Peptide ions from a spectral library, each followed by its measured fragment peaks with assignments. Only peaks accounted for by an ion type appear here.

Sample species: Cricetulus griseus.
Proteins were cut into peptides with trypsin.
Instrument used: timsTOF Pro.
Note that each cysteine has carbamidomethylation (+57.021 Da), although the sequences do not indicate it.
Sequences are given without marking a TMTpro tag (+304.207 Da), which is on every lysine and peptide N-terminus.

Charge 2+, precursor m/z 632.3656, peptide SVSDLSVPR
175.118 (25.0) "y1"
255.142 (6.0) "y2-NH3"
272.173 (3.4) "y2"
371.242 (1.3) "y3"
392.246 (3.8) "b1"
458.266 (2.1) "y4"
491.313 (1.7) "b2"
571.354 (27.7) "y5"
578.348 (1.6) "b3"
669.348 (1.6) "y6-NH3"
686.380 (1.3) "y6"
693.373 (19.3) "b4"
773.416 (2.8) "y7"
806.457 (6.6) "b5"
872.479 (1.5) "y8"
875.478 (7.7) "b6-H2O"
893.489 (12.6) "b6"
974.546 (2.0) "b7-H2O"
992.555 (3.0) "b7"
1263.716 (100.0) "prec"
Certainty: firm, 99%